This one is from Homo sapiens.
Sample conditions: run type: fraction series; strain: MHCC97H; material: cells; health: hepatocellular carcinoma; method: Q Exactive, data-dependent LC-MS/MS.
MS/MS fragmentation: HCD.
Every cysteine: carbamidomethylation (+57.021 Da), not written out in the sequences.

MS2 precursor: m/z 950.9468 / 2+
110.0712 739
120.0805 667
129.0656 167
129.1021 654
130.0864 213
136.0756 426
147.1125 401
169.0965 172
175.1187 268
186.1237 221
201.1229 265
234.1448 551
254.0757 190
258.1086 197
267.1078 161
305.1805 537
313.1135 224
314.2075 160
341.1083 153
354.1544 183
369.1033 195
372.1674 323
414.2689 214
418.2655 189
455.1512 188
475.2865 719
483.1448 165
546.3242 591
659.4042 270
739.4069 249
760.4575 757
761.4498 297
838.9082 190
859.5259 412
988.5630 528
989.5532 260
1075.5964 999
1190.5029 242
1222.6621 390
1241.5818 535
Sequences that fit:
1) [+42.0106]-M[+15.9949]SSNSNFSEVTLAGLASK (very high, 99%)
Mods: acetylation on the N-terminus and oxidation on M1
Elemental formula: C79H129N21O31S
Calculated monoisotopic mass: 1899.8884 Da
Error: -4.9 ppm
Explained intensity: 59%
Cleavages seen: 12 of 17
Protein match: Supervillin (SVIL, O95425)
Organism: Homo sapiens
Precursor neutral mass: 1899.879 Da
Identified fragments: 1075.5964 -> y11, 760.4575 -> y8, 475.2865 -> y5, 120.0805 -> immonium F, 129.1021 -> y1-H2O, 546.3242 -> y6, 234.1448 -> y2, 305.1805 -> y3, 988.5630 -> y10, 859.5259 -> y9, 147.1125 -> y1, 1222.6621 -> y12, 659.4042 -> y7, 201.1229 -> int. VT, 130.0864 -> y1-NH3, 418.2655 -> y4, 129.0656 -> int. AG, 314.2075 -> int. VTL